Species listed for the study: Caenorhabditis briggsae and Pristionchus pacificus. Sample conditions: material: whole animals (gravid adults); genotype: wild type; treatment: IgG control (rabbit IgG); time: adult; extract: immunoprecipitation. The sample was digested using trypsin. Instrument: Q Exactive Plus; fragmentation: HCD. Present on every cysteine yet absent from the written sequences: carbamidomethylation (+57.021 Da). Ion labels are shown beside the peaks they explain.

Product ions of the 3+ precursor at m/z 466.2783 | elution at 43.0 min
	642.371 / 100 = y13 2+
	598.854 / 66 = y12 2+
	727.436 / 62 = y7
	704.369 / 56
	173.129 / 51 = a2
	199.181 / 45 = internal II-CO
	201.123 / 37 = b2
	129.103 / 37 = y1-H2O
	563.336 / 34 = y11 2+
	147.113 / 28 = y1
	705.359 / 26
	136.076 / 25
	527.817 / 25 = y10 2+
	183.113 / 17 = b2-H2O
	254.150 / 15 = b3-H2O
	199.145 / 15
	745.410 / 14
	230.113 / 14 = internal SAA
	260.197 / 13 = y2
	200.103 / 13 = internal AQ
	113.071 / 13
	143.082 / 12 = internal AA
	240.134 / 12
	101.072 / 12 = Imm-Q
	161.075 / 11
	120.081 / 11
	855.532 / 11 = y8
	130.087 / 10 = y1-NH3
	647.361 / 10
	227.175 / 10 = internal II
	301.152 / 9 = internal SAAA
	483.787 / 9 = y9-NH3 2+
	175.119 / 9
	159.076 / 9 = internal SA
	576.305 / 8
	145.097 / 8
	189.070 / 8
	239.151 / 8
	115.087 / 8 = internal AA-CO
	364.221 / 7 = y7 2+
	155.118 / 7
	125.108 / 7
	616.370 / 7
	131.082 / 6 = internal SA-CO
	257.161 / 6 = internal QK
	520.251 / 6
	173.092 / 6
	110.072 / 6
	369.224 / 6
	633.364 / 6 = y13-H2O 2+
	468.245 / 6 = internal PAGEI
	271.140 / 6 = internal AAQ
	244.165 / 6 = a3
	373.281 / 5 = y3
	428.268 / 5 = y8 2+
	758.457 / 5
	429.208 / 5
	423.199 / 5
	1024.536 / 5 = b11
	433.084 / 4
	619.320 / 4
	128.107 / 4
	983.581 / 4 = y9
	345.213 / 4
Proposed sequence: LSAAAQKPAGEIIK
Probability correct: 99%
Modified residues: none; Elemental formula: C62H109N17O19; Calculated mass: 1395.8086 Da; Precursor error: +3.2 ppm; Share of listed intensity explained: 69%; Backbone bonds with an ion: 10 of 13; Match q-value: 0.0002; Species: Pristionchus pacificus; Order not fixed by the main ion series: P8-E11